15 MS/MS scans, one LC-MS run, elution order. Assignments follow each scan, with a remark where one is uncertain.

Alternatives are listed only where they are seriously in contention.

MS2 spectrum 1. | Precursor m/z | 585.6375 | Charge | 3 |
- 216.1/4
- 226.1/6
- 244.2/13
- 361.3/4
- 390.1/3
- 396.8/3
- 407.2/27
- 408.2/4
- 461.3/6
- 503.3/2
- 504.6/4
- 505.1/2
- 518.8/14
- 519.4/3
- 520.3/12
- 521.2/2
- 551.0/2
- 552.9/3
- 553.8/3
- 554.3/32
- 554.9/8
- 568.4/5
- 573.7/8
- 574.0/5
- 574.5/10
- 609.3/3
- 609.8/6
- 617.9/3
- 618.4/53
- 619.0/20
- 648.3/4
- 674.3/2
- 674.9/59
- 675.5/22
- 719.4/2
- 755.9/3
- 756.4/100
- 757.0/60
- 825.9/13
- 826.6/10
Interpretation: NEYLQADEANK(+304.21)R
Confidence: 0.99
Also possible: none
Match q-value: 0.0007
Neutral mass: 1753.891 Da
Residues whose order the peaks leave open: N1-E2, N10-R12
Fragment annotation: 216.1: a2; 226.1: b2-H2O; 244.2: b2; 361.3: y3++; 390.1: b3-NH3; 396.8: y4++; 407.2: b3; 408.2: b3 13C; 461.3: y5++; 518.8: y6++; 520.3: b4; 521.2: b4 13C; 554.3: y7++; 618.4: y8++; 648.3: b5; 674.9: y9++; 719.4: b6; 756.4: y10++

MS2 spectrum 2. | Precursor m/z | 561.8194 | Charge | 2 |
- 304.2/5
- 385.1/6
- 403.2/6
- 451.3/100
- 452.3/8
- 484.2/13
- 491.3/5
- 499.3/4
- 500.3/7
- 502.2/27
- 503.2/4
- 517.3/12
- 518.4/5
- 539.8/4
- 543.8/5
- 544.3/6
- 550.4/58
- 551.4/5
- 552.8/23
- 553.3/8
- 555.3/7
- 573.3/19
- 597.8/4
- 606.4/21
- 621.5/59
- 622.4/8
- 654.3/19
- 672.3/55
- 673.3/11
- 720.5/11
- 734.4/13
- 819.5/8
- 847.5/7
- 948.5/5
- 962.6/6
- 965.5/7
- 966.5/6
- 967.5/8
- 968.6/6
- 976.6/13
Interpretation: DGTEVAVK(+304.21)
Confidence: 0.98
Also possible: none
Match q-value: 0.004
Neutral mass: 1121.624 Da
Residues whose order the peaks leave open: D1-E4
Fragment annotation: 385.1: b4-H2O; 403.2: b4; 451.3: y1; 452.3: y1 13C; 484.2: b5-H2O; 502.2: b5; 503.2: b5 13C; 550.4: y2; 551.4: y2 13C; 552.8: precursor-H2O++; 555.3: b6-H2O; 573.3: b6; 621.5: y3; 622.4: y3 13C; 654.3: b7-H2O; 672.3: b7; 673.3: b7 13C; 720.5: y4

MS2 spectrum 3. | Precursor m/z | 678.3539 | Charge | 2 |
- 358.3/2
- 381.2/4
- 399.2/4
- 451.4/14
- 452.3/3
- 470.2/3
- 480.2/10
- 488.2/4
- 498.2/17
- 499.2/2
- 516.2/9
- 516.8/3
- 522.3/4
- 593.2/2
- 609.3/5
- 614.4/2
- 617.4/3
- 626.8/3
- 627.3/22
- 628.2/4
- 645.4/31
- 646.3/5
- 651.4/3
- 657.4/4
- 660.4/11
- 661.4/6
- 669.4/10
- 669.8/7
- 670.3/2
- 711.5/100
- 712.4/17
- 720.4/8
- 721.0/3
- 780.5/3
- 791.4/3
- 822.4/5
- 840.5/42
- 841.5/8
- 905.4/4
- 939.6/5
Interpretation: EGETVEPYK(+304.21)
Confidence: 0.99
Also possible: none
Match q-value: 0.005
Neutral mass: 1354.693 Da
Residues whose order the peaks leave open: E1-T4
Fragment annotation: 399.2: b4-H2O; 451.4: y1; 452.3: y1 13C; 498.2: b5-H2O; 499.2: b5-H2O 13C; 516.2: b5; 614.4: y2; 627.3: b6-H2O; 628.2: b6-H2O 13C; 645.4: b6; 646.3: b6 13C; 669.4: precursor-H2O++; 711.5: y3; 712.4: y3 13C; 822.4: y4-H2O; 840.5: y4; 841.5: y4 13C; 905.4: b8; 939.6: y5

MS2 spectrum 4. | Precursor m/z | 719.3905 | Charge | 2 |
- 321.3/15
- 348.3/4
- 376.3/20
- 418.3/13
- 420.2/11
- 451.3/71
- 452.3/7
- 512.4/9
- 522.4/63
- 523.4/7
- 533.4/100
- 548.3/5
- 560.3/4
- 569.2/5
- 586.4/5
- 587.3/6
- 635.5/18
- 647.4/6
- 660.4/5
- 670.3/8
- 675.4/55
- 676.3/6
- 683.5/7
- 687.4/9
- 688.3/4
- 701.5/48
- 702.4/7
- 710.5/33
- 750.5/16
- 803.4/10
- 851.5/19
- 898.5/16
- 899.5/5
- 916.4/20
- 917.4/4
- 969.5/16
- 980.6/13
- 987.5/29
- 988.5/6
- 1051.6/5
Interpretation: VDATAETDLAK(+304.21)
Confidence: 0.99
Also possible: none
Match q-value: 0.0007
Neutral mass: 1436.766 Da
Residues whose order the peaks leave open: V1-T4
Fragment annotation: 451.3: y1; 452.3: y1 13C; 522.4: y2; 523.4: y2 13C; 569.2: b6-H2O; 587.3: b6; 635.5: y3; 670.3: b7-H2O; 688.3: b7; 710.5: precursor-H2O++; 750.5: y4; 803.4: b8; 851.5: y5; 898.5: b9-H2O; 899.5: b9-H2O 13C; 916.4: b9; 917.4: b9 13C; 969.5: b10-H2O; 980.6: y6; 987.5: b10; 988.5: b10 13C; 1051.6: y7

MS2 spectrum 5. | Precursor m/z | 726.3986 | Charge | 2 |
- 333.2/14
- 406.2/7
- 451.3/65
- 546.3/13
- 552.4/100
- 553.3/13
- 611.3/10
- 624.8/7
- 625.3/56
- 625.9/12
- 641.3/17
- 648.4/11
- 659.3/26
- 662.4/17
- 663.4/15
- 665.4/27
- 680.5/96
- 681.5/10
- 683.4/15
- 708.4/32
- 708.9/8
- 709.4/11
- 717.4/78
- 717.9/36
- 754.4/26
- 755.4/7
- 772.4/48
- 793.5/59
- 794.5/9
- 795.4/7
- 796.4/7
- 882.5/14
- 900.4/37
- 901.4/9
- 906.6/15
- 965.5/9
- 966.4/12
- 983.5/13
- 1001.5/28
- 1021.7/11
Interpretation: TEEADLLQTK(+304.21)
Confidence: 0.99
Also possible: none
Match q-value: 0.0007
Neutral mass: 1450.783 Da
Residues whose order the peaks leave open: T1-E2, E3-A4
Fragment annotation: 451.3: y1; 546.3: b5; 552.4: y2; 553.3: y2 13C; 611.3: y8++; 641.3: b6-H2O; 659.3: b6; 662.4: y3-H2O; 680.5: y3; 681.5: y3 13C; 717.4: precursor-H2O++; 754.4: b7-H2O; 772.4: b7; 793.5: y4; 794.5: y4 13C; 882.5: b8-H2O; 900.4: b8; 901.4: b8 13C; 906.6: y5; 983.5: b9-H2O; 1001.5: b9; 1021.7: y6

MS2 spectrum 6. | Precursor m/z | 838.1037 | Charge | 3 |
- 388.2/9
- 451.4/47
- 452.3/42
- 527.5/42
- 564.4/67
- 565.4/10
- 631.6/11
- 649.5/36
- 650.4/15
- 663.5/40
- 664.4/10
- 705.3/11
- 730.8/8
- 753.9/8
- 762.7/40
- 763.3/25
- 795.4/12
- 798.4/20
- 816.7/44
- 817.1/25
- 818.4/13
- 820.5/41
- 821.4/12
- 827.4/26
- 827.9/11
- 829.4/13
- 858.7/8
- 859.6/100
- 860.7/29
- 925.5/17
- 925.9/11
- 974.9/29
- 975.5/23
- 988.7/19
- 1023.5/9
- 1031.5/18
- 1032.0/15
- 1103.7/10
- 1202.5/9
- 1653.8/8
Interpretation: M(+15.99)PTK(+304.21)EDEEEDEPVVIK(+304.21)
Confidence: 0.90
Also possible: none
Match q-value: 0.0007
Neutral mass: 2511.289 Da
Residues whose order the peaks leave open: M1-E9, P12-V13
Fragment annotation: 451.4: y1; 564.4: y2; 565.4: y2 13C; 663.5: y3; 664.4: y3 13C; 705.3: b9++; 753.9: b10-H2O++; 762.7: b10++ or y4; 818.4: b11-H2O++; 827.4: b11++; 859.6: y5; 860.7: y5 13C; 925.5: b13++; 974.9: b14++; 988.7: y6; 1031.5: b15++; 1103.7: y7; 1653.8: b11

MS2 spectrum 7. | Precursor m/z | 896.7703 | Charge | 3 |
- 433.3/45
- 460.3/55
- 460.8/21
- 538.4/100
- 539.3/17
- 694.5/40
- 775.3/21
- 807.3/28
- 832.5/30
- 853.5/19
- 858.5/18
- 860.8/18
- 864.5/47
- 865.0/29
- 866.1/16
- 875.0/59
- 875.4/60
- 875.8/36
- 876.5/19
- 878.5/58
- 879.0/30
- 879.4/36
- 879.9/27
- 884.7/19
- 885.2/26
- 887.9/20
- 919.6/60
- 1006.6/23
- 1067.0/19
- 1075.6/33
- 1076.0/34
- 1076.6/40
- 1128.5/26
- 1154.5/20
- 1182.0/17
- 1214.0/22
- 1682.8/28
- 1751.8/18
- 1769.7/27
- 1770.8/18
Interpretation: (+304.21)-QPSS(+79.97)PSGEGDGGELSPQGVSK(+304.21)
Confidence: 0.70
Also possible: (+304.21)-QPS(+79.97)SPSGEGDGGELSPQGVSK(+304.21), probability 0.15; (+304.21)-QPSSPS(+79.97)GEGDGGELSPQGVSK(+304.21), probability 0.05
The site of the modification is ambiguous.
Neutral mass: 2687.289 Da
Fragment annotation for the leading candidate: 433.3: b1; 460.3: y6++; 538.4: y2; 539.3: y2 13C; 694.5: y4; 832.5: y14++; 853.5: a5; 860.8: y15++; 864.5: precursor-H3PO4+++; 885.2: b16-H3PO4++; 919.6: y6; 1006.6: y7; 1067.0: b19-H2O++; 1076.0: b19++; 1128.5: y20++; 1154.5: b8; 1682.8: b14; 1751.8: b15-H2O; 1769.7: b15; 1770.8: b15 13C

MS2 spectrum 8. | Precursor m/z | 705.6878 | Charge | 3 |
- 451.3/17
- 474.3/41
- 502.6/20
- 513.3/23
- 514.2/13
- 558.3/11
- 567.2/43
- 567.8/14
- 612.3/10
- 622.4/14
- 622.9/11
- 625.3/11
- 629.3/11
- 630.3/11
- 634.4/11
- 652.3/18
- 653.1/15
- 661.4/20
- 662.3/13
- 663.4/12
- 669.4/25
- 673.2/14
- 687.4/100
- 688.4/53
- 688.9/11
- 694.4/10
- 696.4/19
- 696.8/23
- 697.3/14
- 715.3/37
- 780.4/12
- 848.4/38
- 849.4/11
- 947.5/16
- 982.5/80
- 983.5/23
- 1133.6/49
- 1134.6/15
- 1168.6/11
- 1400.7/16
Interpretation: (+304.21)-GTEAGQVGEPGIPTGEAGPS
Confidence: 0.90
Also possible: none
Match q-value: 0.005
Neutral mass: 2114.042 Da
Residues whose order the peaks leave open: G1-Q6, G8-E9, P10-I12, P13-S20
Fragment annotation: 474.3: b7++; 567.2: b9++; 715.3: y8; 848.4: b6; 849.4: b6 13C; 947.5: b7; 982.5: y11; 983.5: y11 13C; 1133.6: b9; 1134.6: b9 13C; 1168.6: y13; 1400.7: b12

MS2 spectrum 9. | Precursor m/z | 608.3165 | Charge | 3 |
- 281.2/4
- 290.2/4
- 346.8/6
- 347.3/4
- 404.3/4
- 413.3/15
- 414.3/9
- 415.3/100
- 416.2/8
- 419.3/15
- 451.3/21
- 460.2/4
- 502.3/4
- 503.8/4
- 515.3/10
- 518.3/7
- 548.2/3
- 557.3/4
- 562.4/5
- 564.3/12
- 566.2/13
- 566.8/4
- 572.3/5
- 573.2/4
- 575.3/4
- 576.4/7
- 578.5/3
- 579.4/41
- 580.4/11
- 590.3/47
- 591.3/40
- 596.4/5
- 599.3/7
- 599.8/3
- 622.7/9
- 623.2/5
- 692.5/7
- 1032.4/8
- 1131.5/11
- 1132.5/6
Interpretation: ETENDDLTNVIQK(+304.21)
Confidence: 0.85
Also possible: none
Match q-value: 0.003
Neutral mass: 1821.928 Da
Residues whose order the peaks leave open: E1-L7, T8-N9
Fragment annotation: 290.2: y2++; 346.8: y3++; 451.3: y1; 503.8: y6++; 557.3: b10-H2O++; 562.4: y2-NH3; 566.2: b10++; 579.4: y2; 580.4: y2 13C; 622.7: b11++; 692.5: y3; 1032.4: b9; 1131.5: b10; 1132.5: b10 13C

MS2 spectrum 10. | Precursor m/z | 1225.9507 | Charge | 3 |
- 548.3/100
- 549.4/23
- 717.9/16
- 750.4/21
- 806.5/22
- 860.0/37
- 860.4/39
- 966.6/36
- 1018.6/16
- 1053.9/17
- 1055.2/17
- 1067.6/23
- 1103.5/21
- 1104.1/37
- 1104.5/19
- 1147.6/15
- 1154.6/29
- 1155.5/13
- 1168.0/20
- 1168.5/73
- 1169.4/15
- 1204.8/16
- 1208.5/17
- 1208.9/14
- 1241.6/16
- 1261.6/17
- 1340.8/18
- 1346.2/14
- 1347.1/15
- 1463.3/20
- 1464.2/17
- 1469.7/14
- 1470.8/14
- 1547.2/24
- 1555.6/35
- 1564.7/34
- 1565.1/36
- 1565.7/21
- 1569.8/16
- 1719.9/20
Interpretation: (+304.21)-ERTDVIQGDDVADATSEVEVSSTSETTPK(+304.21) via the M+1 peak
Confidence: 0.85
Also possible: none
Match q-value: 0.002
Neutral mass: 3674.830 Da (M+1 peak)
Residues whose order the peaks leave open: E1-D4, V5-I6, Q7-D10, V11-D13, A14-E17, S24-E25, P28-K29
Fragment annotation: 548.3: y2; 549.4: y2 13C; 717.9: b10++; 750.4: y4; 806.5: b4; 860.0: b13++; 966.6: y6; 1018.6: b6; 1053.9: b17++; 1067.6: y7; 1103.5: b18++; 1154.6: y8; 1155.5: y8 13C; 1168.5: b19++; 1241.6: y9; 1340.8: y10; 1346.2: b23-H2O++; 1463.3: b25++; 1469.7: y11; 1470.8: y11 13C; 1564.7: b27++

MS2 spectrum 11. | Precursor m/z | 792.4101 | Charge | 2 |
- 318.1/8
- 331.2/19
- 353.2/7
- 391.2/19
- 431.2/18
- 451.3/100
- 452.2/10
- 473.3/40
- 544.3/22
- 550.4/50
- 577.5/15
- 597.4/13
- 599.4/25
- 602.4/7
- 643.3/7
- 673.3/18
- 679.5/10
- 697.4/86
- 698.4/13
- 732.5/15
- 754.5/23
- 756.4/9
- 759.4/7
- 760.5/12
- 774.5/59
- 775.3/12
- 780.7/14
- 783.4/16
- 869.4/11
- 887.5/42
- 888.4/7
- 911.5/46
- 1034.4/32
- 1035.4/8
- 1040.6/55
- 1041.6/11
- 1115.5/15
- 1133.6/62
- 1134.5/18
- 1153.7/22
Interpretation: DSDIIEDVM(+15.99)VK(+304.21)
Confidence: 0.99
Also possible: none
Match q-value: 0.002
Neutral mass: 1582.806 Da
Residues whose order the peaks leave open: D1-D3, D7-V8
Fragment annotation: 318.1: b3; 431.2: b4; 451.3: y1; 452.2: y1 13C; 544.3: b5; 550.4: y2; 577.5: y7++; 673.3: b6; 679.5: y3-H2O; 697.4: y3; 698.4: y3 13C; 783.4: precursor-H2O++; 869.4: b8-H2O; 887.5: b8; 888.4: b8 13C; 911.5: y5; 1034.4: b9; 1035.4: b9 13C; 1040.6: y6; 1041.6: y6 13C; 1115.5: b10-H2O; 1133.6: b10; 1134.5: b10 13C; 1153.7: y7

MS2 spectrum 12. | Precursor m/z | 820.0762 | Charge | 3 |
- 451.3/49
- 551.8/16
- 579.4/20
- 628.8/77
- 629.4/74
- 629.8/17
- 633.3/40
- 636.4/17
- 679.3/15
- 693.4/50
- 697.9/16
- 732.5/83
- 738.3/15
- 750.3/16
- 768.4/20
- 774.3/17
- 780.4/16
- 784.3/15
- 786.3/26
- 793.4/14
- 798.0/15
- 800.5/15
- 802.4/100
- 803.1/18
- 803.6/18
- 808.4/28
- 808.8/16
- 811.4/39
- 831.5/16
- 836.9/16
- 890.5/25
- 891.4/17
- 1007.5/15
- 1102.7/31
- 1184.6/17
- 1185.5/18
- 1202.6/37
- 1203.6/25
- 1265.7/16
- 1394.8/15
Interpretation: IGGDAATTVNNSTPDFGFGGQK(+304.21)
Confidence: 0.90
Also possible: none
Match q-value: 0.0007
Neutral mass: 2457.207 Da
Residues whose order the peaks leave open: I1-V9, N10-S12, P14-F18
Fragment annotation: 451.3: y1; 551.8: b12++; 579.4: y2; 628.8: y9++; 636.4: y3; 679.3: y10++; 693.4: y4; 768.4: b9-H2O; 786.3: b9; 836.9: y13++; 1184.6: b13-H2O; 1185.5: b13-NH3; 1202.6: b13; 1203.6: b13 13C

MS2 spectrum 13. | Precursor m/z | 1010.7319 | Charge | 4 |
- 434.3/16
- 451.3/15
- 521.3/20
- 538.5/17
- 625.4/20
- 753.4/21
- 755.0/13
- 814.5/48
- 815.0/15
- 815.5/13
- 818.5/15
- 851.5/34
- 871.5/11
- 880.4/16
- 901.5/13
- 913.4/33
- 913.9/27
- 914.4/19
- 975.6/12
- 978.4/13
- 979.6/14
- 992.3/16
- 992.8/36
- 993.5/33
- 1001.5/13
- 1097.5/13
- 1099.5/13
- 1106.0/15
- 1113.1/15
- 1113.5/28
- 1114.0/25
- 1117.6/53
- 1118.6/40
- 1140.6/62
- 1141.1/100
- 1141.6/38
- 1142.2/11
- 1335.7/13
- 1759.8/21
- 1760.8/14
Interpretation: (+304.21)-ESPPVSDTPDEGDEPM(+15.99)PIPEDLSTTSGGQQSSK(+304.21) via the M+1 peak
Confidence: 0.90
Also possible: none
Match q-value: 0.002
Neutral mass: 4038.898 Da (M+1 peak)
Residues whose order the peaks leave open: P3-V5, D7-T8, P9-E14, P15-I18, P19-Q29
Fragment annotation: 434.3: b1; 451.3: y1; 521.3: b2; 538.5: y2; 625.4: y3; 753.4: y4; 814.5: b5; 901.5: b6; 913.4: y15++; 978.4: y7-NH3; 993.5: b16-H2O++; 1099.5: b8-H2O; 1117.6: b8; 1118.6: b8 13C; 1140.6: y19++; 1759.8: b14 or y31++

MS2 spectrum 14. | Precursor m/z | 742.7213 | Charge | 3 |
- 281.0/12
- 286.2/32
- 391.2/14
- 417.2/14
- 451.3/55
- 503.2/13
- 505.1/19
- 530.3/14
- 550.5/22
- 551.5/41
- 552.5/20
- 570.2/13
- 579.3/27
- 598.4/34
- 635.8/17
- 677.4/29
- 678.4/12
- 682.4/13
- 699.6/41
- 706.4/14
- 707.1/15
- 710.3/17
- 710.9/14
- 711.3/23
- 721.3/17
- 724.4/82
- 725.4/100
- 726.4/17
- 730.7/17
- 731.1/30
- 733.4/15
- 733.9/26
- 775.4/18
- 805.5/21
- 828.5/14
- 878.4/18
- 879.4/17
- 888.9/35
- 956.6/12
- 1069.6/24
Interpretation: TQEIQENLLSLEETM(+15.99)K(+304.21)
Confidence: 0.85
Also possible: none
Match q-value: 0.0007
Neutral mass: 2225.142 Da
Residues whose order the peaks leave open: T1-I4, Q5-L8, S10-E12
Fragment annotation: 451.3: y1; 598.4: y2; 635.8: y8++ or b11++; 682.4: y3-NH3; 699.6: y3; 711.3: b6-H2O; 828.5: y4; 878.4: y12++; 956.6: b8; 1069.6: b9

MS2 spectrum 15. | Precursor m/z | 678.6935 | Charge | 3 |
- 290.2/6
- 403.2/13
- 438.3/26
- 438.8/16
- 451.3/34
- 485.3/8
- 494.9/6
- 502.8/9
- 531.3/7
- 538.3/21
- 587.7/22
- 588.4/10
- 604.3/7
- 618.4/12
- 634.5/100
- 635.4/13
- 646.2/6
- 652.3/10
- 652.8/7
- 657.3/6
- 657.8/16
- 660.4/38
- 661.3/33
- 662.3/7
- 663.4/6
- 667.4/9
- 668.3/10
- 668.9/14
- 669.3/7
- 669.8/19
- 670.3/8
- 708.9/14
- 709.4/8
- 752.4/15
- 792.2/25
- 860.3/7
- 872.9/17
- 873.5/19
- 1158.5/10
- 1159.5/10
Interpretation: (+304.21)-EIEQEAAVELSQLRD
Confidence: 0.90
Also possible: none
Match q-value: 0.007
Neutral mass: 2033.059 Da
Residues whose order the peaks leave open: E1-A6, R14-D15
Fragment annotation: 290.2: y2; 403.2: y3; 502.8: b6++; 531.3: y4; 538.3: b7++; 587.7: b8++; 618.4: y5; 652.3: b9++; 708.9: b10++; 752.4: b11++; 860.3: y7; 873.5: b13++

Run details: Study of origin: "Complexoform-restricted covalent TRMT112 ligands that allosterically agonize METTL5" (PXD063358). This sample is of Homo sapiens origin. Ramos cells treated with competitors (50 µM, 3 h) then alkyne probes (10 µM, 1 h); lysate click-conjugated to biotin-azide, streptavidin-enriched, on-bead trypsin digest, TMT labelled, fractionated; C18 nanoLC, Orbitrap MS3-based TMT quantification. Sample conditions: strain: Ramos; material: cells; extract: streptavidin enrichment of probe-labelled proteins (protein-directed ABPP); method: TMT multiplex, MS3, Orbitrap; multiplexed conditions: DMSO or competitors FWG-1A, FWG-1B, FWG-2A, FWG-2B (50 µM, 3 h) followed by alkyne probes FWG-3A, FWG-3B, FWG-4A, FWG-4B (10 µM, 1 h); fraction: 03. Protein digestion was performed with trypsin. Precursors were fragmented using CID. Expect fragment mass errors of up to 0.5 m/z.